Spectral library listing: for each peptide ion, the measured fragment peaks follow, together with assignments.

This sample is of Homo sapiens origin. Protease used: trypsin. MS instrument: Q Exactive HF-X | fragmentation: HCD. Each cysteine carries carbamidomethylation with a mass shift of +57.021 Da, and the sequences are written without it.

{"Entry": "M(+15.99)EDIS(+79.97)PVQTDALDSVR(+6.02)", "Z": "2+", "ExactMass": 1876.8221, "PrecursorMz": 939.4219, "x": [201.124, 243.134, 259.075, 266.151, 277.086, 300.156, 300.337, 328.114, 367.239, 392.113, 395.169, 429.199, 436.272, 460.344, 477.203, 478.207, 482.269, 574.215, 595.352, 606.376, 624.276, 638.339, 666.392, 671.270, 694.877, 706.342, 742.343, 746.360, 770.338, 781.422, 782.414, 842.431, 849.440, 850.424, 858.436, 881.427, 882.464, 890.436, 898.397, 911.522, 955.498, 956.503, 992.506, 993.499, 1007.611, 1010.523, 1109.598, 1110.576, 1119.571, 1138.640, 1206.649, 1275.667, 1277.653, 1278.603, 1279.606, 1349.639, 1350.639, 1355.639, 1367.758, 1373.630, 1388.762, 1389.744, 1449.693, 1503.771], "rel": [0.16, 0.15, 0.15, 0.12, 0.38, 0.17, 0.11, 0.13, 0.36, 0.65, 0.11, 0.17, 0.10, 0.15, 0.13, 0.14, 0.26, 0.24, 0.11, 0.10, 0.11, 0.16, 0.36, 0.11, 0.15, 0.12, 0.12, 0.15, 0.21, 0.33, 0.11, 0.12, 0.14, 0.12, 0.31, 0.17, 0.70, 0.36, 0.11, 0.12, 0.16, 0.17, 0.11, 0.19, 0.53, 0.83, 0.25, 0.15, 0.17, 0.17, 1.00, 0.52, 0.11, 0.13, 0.21, 0.16, 0.38, 0.11, 0.19, 0.16, 0.27, 0.11, 0.15, 0.21], "ion": ["", "", "b2-H2O", "", "b2", "int. DAL", "", "b3-CH4SO", "y3", "b3", "", "", "", "", "", "", "y4", "b5-H3PO4", "y5", "", "", "y12-H3PO4^2", "y6", "b6-H3PO4", "y13-H3PO4^2", "", "", "", "b7-H3PO4", "y7", "", "", "", "", "", "", "y8", "prec-H3PO4^2", "b8-H3PO4", "", "", "", "y9-H2O", "y9-NH3", "", "y9", "y10", "", "", "", "y11", "y12-H3PO4", "", "", "", "", "", "y12-H2O", "", "y12", "y13-H3PO4", "", "", "y14-H3PO4"]}
Certainty: 0.99

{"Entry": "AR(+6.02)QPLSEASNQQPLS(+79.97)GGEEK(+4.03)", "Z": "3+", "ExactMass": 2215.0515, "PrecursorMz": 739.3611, "x": [234.167, 240.099, 243.110, 257.126, 313.114, 330.142, 362.225, 394.721, 401.716, 424.145, 428.039, 450.704, 457.237, 485.723, 508.005, 521.274, 523.263, 530.781, 544.369, 572.363, 580.789, 581.289, 586.302, 592.287, 594.300, 594.805, 641.369, 641.833, 642.317, 642.806, 650.324, 652.292, 658.836, 659.406, 689.853, 690.361, 690.844, 691.346, 705.370, 707.336, 784.412, 788.438, 801.420, 802.426, 859.477, 868.381, 900.400, 912.473, 913.458, 918.505, 928.495, 946.507, 970.437, 1010.445, 1011.437, 1041.520, 1060.554, 1160.606, 1188.613, 1288.673, 1299.631, 1316.673, 1317.660, 1318.681], "rel": [0.07, 0.05, 0.05, 0.06, 0.06, 0.05, 0.11, 0.04, 0.11, 0.05, 0.09, 0.22, 0.07, 0.08, 0.07, 0.05, 0.13, 0.06, 0.05, 0.22, 0.07, 0.11, 0.06, 0.17, 0.05, 0.15, 0.06, 0.08, 0.05, 0.07, 0.11, 0.06, 0.06, 0.12, 0.07, 0.07, 0.07, 0.07, 0.09, 0.06, 0.08, 0.26, 0.10, 1.00, 0.27, 0.07, 0.40, 0.07, 0.18, 0.05, 0.08, 0.24, 0.09, 0.04, 0.07, 0.08, 0.23, 0.05, 0.13, 0.07, 0.05, 0.19, 0.09, 0.05], "ion": ["b2", "", "int. NQ", "int. QQ", "", "int. SNQ", "b3", "b7^2", "y8-H3PO4^2", "", "", "y8^2", "", "", "", "", "y5", "b10^2", "a5", "b5", "", "", "b11-NH3^2", "y6-H3PO4", "", "b11^2", "", "", "", "", "b12-NH3^2", "", "b12^2", "b6", "", "", "", "", "y7-H3PO4", "", "", "b7", "", "y8-H3PO4", "b8", "", "y8", "", "", "", "b9-H2O", "b9", "", "y9-H2O", "y9-NH3", "", "b10", "", "b11", "a12", "b12-NH3", "b12", "", ""]}
Certainty: 0.99

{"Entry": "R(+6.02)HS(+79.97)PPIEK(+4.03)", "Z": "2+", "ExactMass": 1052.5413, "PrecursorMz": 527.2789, "x": [209.702, 211.145, 233.635, 244.160, 261.165, 262.171, 268.164, 278.193, 280.179, 283.161, 300.188, 300.343, 308.198, 317.152, 324.707, 325.219, 331.150, 339.199, 340.189, 351.200, 352.188, 368.207, 369.210, 373.695, 387.219, 387.693, 393.264, 407.234, 437.240, 445.224, 448.231, 454.231, 455.251, 463.236, 466.261, 467.187, 469.287, 469.776, 477.793, 478.222, 478.292, 479.278, 486.794, 487.295, 490.319, 552.236, 569.271, 569.359, 586.365, 587.371, 621.260, 648.406, 656.398, 666.417, 676.401, 681.304, 694.416, 746.391, 774.377, 777.451, 805.445, 822.458, 823.454, 903.415], "rel": [0.04, 0.03, 0.04, 0.10, 0.04, 0.27, 0.03, 0.04, 0.15, 0.03, 0.36, 0.03, 0.03, 0.17, 0.03, 0.04, 0.05, 0.14, 0.04, 0.13, 0.03, 0.04, 1.00, 0.17, 0.04, 0.03, 0.03, 0.04, 0.08, 0.02, 0.04, 0.07, 0.08, 0.07, 0.08, 0.04, 0.04, 0.05, 0.09, 0.02, 0.64, 0.02, 0.05, 0.23, 0.08, 0.02, 0.03, 0.09, 0.08, 0.64, 0.02, 0.13, 0.08, 0.05, 0.15, 0.03, 0.07, 0.09, 0.11, 0.04, 0.17, 0.04, 0.14, 0.06], "ion": ["", "int. PI", "b4-H3PO4^2", "", "", "y2-H2O", "", "", "y2", "b2-NH3", "b2", "", "int. PPI", "", "", "", "b5^2", "", "int. PIE", "", "", "", "b3-H3PO4", "", "", "b6^2", "y3", "", "int. PPIE", "", "", "", "", "", "b4-H3PO4", "b3", "", "", "", "", "prec-H3PO4^2", "", "", "", "y4", "", "", "y5-H2O", "", "y5", "", "", "y6-H3PO4", "", "b6-H3PO4", "", "", "", "b6", "", "b7-H3PO4", "", "", "b7"]}
Certainty: 0.99

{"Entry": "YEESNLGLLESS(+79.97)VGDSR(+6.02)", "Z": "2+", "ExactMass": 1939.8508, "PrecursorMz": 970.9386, "x": [201.125, 202.084, 228.136, 259.093, 265.119, 268.172, 293.113, 313.115, 331.125, 383.199, 408.187, 422.156, 440.221, 483.220, 509.192, 539.294, 555.243, 588.196, 605.223, 606.212, 608.312, 623.233, 677.335, 691.294, 695.343, 706.294, 708.319, 719.295, 736.315, 747.380, 765.382, 776.316, 793.318, 806.378, 824.383, 871.385, 873.482, 889.405, 904.349, 906.417, 907.452, 912.917, 919.462, 922.366, 937.472, 962.432, 1032.542, 1035.447, 1050.554, 1077.577, 1078.516, 1089.567, 1107.576, 1125.565, 1131.536, 1148.532, 1205.554, 1220.662, 1318.646, 1334.687, 1421.736, 1432.684, 1519.710, 1550.775], "rel": [0.09, 0.10, 0.08, 0.08, 0.35, 0.86, 0.49, 0.09, 0.08, 0.08, 0.07, 0.17, 0.32, 0.06, 0.07, 0.18, 0.06, 0.10, 0.07, 0.10, 0.15, 0.08, 0.17, 0.12, 0.46, 0.08, 0.09, 0.11, 0.20, 0.08, 0.08, 0.08, 0.17, 0.20, 0.37, 0.07, 0.16, 0.11, 0.18, 0.09, 0.08, 0.06, 0.17, 0.16, 0.54, 0.09, 0.08, 0.39, 0.17, 0.12, 0.13, 0.26, 1.00, 0.07, 0.07, 0.11, 0.61, 0.21, 0.12, 0.13, 0.18, 0.08, 0.08, 0.08], "ion": ["", "int. SN", "int. NL", "int. EE", "a2", "y2", "b2", "int. ESN-H2O", "int. ESN", "y3", "", "b3", "y4", "", "b4", "y5", "", "", "b5-H2O", "b5-NH3", "y6-H3PO4", "b5", "", "", "y7-H3PO4", "y6", "a6", "b6-NH3", "b6", "", "", "b7-NH3", "y7", "", "y8-H3PO4", "", "", "y16^2", "y8-H2O", "b8", "", "", "", "y8", "y9-H3PO4", "prec-NH3^2", "", "y9", "y10-H3PO4", "", "", "", "y11-H3PO4", "", "b10-NH3", "b10", "y11", "y12-H3PO4", "y12", "y13-H3PO4", "y14-H3PO4", "y13", "y14", "y15-H3PO4"]}
Certainty: 0.99

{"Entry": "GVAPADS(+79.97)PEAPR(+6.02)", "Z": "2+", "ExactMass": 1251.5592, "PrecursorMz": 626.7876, "x": [200.140, 213.087, 228.135, 250.082, 278.192, 280.201, 284.124, 310.183, 319.141, 322.678, 335.214, 349.225, 353.146, 379.232, 380.194, 383.216, 385.247, 432.730, 464.236, 499.753, 510.297, 511.309, 512.727, 513.225, 520.299, 522.758, 528.299, 528.803, 529.307, 537.307, 537.811, 538.310, 548.745, 569.288, 575.326, 577.286, 577.797, 578.295, 587.302, 597.330, 598.348, 609.286, 637.390, 644.348, 673.364, 679.381, 683.327, 698.381, 708.385, 709.391, 742.321, 759.378, 771.343, 777.353, 795.432, 798.352, 807.368, 830.409, 857.350, 858.388, 864.455, 927.463, 928.407, 1024.448], "rel": [0.20, 0.05, 0.09, 0.04, 0.18, 0.05, 0.06, 0.05, 0.04, 0.05, 0.04, 0.38, 0.14, 0.13, 0.04, 0.04, 0.21, 0.24, 0.38, 0.09, 0.12, 0.11, 0.11, 0.57, 0.11, 0.04, 0.17, 0.23, 1.00, 0.06, 0.06, 0.23, 0.10, 0.09, 0.43, 0.16, 0.22, 0.62, 0.06, 0.13, 0.04, 0.11, 0.04, 0.10, 0.09, 0.06, 0.06, 0.07, 0.04, 0.21, 0.04, 0.21, 0.07, 0.05, 0.14, 0.09, 0.05, 0.15, 0.07, 0.04, 0.07, 0.31, 0.15, 0.29], "ion": ["a3", "", "b3", "", "y2", "", "int. PAD", "", "", "y6-H3PO4^2", "", "y3", "", "", "y7-H3PO4^2", "", "", "", "y9-H3PO4^2", "y10-H3PO4^2", "", "", "", "y9^2", "", "", "", "", "", "", "", "", "y10^2", "", "y5", "", "prec-H3PO4^2", "", "", "", "", "", "", "y6-H3PO4", "", "", "", "", "", "", "y6", "y7-H3PO4", "", "", "", "", "", "y8-H3PO4", "y7", "", "", "y9-H3PO4", "", ""]}
Certainty: 0.99